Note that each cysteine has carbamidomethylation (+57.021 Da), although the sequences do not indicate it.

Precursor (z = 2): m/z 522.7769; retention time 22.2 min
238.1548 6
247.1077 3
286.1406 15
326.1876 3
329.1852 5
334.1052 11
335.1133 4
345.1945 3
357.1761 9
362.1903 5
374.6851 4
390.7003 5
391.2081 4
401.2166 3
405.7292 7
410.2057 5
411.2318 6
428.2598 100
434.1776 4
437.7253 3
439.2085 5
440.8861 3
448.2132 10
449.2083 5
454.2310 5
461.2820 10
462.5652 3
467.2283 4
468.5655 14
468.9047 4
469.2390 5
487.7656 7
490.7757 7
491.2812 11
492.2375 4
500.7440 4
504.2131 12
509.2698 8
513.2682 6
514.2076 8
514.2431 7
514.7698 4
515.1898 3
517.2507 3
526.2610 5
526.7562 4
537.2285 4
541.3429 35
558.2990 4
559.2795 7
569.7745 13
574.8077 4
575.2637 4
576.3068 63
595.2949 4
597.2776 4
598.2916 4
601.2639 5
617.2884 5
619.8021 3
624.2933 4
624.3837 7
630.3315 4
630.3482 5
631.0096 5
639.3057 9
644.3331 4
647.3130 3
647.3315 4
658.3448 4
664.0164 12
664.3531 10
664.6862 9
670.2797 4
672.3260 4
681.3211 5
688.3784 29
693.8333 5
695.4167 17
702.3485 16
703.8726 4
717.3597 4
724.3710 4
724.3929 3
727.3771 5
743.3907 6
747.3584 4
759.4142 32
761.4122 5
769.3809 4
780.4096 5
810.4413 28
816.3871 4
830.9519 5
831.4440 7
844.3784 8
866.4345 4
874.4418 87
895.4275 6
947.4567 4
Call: AVDAM(ox)IPVGR
Estimated confidence: 99%
Other possibilities: none close
Modified residues: oxidation on M5 | Molecular formula: C44H77N13O14S | Monoisotopic mass: 1043.5434 Da | Error: -3.9 ppm | Share of listed intensity explained: 44% | Observed mass: 1043.539 Da | Residues the ladder does not order: A1-V2, P7-R10
Peak assignments:
286.14: b3
334.11: internal DAM(ox)
357.18: b4
411.23: y4-NH3
428.26: y4
437.73: y8++
490.78: precursor-CH4SO++
504.21: b5
541.34: y5
617.29: b6
624.38: y6-CH4SO
688.38: y6
695.42: y7-CH4SO
759.41: y7
810.44: y8-CH4SO
874.44: y8

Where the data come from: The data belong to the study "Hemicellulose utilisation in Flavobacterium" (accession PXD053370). The analysed material came from Flavobacterium sp. F52. The sample: material: whole cells; medium: minimal A medium with glucose. Digest: trypsin. Recorded on Orbitrap Fusion.